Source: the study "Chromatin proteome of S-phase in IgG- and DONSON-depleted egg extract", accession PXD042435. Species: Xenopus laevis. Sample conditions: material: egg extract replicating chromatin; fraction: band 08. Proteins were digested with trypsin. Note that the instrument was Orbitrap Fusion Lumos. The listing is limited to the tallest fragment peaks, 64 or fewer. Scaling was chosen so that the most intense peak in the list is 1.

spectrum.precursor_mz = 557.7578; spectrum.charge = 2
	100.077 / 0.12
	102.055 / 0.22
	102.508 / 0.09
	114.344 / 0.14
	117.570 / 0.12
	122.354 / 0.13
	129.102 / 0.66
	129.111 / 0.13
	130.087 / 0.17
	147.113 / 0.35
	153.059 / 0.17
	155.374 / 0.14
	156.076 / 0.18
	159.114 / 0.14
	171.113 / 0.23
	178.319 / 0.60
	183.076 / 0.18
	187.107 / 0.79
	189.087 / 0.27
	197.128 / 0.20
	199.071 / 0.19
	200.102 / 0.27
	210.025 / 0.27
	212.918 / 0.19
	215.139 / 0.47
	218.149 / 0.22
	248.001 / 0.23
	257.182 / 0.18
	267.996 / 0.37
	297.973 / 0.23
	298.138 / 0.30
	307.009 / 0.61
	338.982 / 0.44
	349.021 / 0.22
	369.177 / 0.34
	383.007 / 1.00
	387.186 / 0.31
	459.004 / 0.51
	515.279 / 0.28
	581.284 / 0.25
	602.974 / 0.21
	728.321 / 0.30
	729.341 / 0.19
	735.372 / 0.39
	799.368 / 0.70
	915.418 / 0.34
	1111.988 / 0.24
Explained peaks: 147.113 y1 +K | 218.149 y2 +A | 581.284 y5 +ESF | 728.321 y6 +M[Oxidation] | 799.368 y7 +A | 387.186 b4 | 129.102 y1-H2O | 130.087 y1-NH3 | 199.071 b2-H2O | 298.138 b3-H2O | 369.177 b4-H2O | 102.055 a1 | 189.087 a2
Hits:
1. ESVAM[Oxidation]ESFAK (high, 99%)
Modified residues: oxidation on M5
Cleavages seen: 5 of 9
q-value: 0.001
Precursor neutral mass: 1113.501 Da